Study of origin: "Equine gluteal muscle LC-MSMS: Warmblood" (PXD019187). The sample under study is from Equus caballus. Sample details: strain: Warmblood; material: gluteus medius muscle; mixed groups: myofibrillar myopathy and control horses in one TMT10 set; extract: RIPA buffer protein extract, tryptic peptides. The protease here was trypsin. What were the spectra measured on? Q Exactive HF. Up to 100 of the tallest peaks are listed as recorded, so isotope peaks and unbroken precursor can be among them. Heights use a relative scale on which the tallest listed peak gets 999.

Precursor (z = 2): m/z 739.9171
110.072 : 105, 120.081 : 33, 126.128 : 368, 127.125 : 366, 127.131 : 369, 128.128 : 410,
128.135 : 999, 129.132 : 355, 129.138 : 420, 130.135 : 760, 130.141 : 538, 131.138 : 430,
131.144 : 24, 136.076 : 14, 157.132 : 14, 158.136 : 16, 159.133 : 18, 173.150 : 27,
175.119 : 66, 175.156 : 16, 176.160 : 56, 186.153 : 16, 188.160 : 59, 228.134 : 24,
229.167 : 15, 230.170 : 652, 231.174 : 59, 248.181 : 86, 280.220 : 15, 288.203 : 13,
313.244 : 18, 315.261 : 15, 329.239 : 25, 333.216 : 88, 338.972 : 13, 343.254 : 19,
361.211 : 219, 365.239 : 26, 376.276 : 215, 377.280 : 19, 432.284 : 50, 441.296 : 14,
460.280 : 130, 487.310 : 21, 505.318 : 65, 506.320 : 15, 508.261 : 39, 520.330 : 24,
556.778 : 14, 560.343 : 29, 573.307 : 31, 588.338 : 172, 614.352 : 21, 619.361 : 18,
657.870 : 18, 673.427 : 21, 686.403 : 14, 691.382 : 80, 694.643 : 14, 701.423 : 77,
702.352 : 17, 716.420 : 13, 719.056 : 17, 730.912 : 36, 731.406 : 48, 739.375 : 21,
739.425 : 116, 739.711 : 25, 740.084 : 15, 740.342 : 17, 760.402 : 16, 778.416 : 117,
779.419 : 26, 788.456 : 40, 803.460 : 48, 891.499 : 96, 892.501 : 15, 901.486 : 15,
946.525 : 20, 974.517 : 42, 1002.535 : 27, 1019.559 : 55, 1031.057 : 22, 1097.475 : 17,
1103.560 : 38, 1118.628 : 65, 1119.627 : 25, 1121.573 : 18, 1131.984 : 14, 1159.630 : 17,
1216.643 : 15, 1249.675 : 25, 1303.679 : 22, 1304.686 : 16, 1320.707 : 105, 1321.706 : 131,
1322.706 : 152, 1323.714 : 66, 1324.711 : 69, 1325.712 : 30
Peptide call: (tmt)-MVQLSGEEK(tmt)
Confidence: secure
Alternatives: none found
PTMs: a TMT 6/10/11-plex tag on the N-terminus and a TMT 6/10/11-plex tag on K9 | Molecular formula: C58[13C]8H113N13[15N]2O20S | Error: -1.3 ppm | Cleavages seen: 7 of 8 | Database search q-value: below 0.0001
Fragment annotation:
| m/z | ion |
|---|---|
| 376.28 | y(1) |
| 505.32 | y(2) |
| 691.38 | y(4) |
| 778.42 | y(5) |
| 891.50 | y(6) |
| 1019.56 | y(7) |
| 1118.63 | y(8) |
| 361.21 | b(1) |
| 460.28 | b(2) |
| 588.34 | b(3) |
| 701.42 | b(4) |
| 788.46 | b(5) |
| 974.52 | b(7) |
| 1103.56 | b(8) |
| 487.31 | y(2)-18 |
| 760.40 | y(5)-18 |
| 1002.54 | y(7)-17 |
| 333.22 | a(1) |
| 432.28 | a(2) |
| 560.34 | a(3) |
| 673.43 | a(4) |
| 946.53 | a(7) |
| 730.91 | precursor-18(2+) |
| 731.41 | precursor-17(2+) |
| 228.13 | internal-VQ |
| 230.17 | cleaved tag |
| 126.13 | reporter |
| 127.13 | reporter |
| 127.13 | reporter |
| 128.13 | reporter |
| 128.14 | reporter |
| 129.13 | reporter |
| 129.14 | reporter |
| 130.14 | reporter |
| 130.14 | reporter |
| 131.14 | reporter |
| 131.14 | reporter |
| 231.17 | cleaved tag iso1 |
| 377.28 | y(1) iso1 |
| 506.32 | y(2) iso1 |
| 779.42 | y(5) iso1 |
| 892.50 | y(6) iso1 |
| 1119.63 | y(8) iso1 |